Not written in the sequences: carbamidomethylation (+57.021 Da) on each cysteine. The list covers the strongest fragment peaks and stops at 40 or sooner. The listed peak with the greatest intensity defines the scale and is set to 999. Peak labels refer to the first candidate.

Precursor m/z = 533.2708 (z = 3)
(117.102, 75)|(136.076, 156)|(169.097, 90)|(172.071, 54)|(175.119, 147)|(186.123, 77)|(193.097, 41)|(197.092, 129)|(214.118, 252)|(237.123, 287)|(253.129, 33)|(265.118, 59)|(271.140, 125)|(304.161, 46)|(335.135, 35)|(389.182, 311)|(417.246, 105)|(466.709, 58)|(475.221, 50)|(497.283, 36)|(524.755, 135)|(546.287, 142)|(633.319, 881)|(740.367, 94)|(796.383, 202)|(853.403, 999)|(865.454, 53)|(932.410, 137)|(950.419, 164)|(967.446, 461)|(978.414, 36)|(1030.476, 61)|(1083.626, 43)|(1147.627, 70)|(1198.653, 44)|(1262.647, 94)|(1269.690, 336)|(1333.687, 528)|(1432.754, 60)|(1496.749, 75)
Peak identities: 175.119 is y1 +R | 1147.627 is y9 | 1262.647 is y10 +D | 1333.687 is y11 +A | 1496.749 is y12 +Y | 265.118 is b2 +TY | 1083.626 is y9-CH4SO | 1198.653 is y10-CH4SO | 1269.690 is y11-CH4SO | 1432.754 is y12-CH4SO | 740.367 is y12-NH3(2+) | 237.123 is a2 | 136.076 is immonium Y
Best candidate: TYADVM(+15.99)REEALKR (confidence 98%)
Calculated monoisotopic mass: 1596.7930 Da
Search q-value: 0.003
Measured neutral mass: 1596.791 Da
Residues whose order the peaks leave open: V5-K12

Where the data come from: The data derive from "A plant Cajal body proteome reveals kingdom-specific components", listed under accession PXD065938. Sample origin: Nicotiana benthamiana. Digestion protease: trypsin. Note that fragments of known charge are reported as if singly charged.